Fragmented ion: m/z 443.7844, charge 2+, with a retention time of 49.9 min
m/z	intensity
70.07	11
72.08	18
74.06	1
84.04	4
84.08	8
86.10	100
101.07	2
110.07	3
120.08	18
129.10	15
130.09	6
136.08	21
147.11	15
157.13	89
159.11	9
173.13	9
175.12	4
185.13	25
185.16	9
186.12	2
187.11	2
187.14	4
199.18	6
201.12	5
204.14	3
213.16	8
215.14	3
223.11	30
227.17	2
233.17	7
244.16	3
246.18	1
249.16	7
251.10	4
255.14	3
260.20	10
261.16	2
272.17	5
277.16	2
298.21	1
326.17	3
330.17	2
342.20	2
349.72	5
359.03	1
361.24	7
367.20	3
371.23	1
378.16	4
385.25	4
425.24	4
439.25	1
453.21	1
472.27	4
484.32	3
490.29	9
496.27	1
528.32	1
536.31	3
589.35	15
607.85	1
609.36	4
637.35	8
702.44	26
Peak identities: Imm-V 72.08 | Imm-T 74.06 | Imm-E-H2O 84.04 | Imm-K-NH3 84.08 | Imm-L/I 86.10 | y1-H2O 129.10 | y1-NH3 130.09 | y1 147.11 | a2 157.13 | b2 185.13 | int. LV-CO 185.16 | int. TL-CO 187.14 | int. IL-CO 199.18 | int. LV 213.16 | int. TL 215.14 | int. IL 227.17 | y2 260.20 | b3 298.21 | int. VET 330.17 | int. LVE 342.20 | y3 361.24 | y4-H2O 472.27 | y4 490.29 | y5 589.35 | b6-H2O 609.36 | y6 702.44
Putative IDs: {"AILVETLK": "high"}
PTMs: none
Molecular formula: C41H75N9O12
Mass error: +0.8 ppm
Explained intensity: 66%
Backbone bonds with an ion: 6 of 7
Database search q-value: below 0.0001
From protein: Ran-GTPase activating protein 1 C-terminal domain-containing protein (100122043, A0A7M7HD47)
Residues whose order the peaks leave open: A1-I2

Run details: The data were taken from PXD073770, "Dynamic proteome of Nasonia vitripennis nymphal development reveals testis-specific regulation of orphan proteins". The origin of the sample is Nasonia vitripennis. The digest was prepared with trypsin. MS used: Q Exactive HF.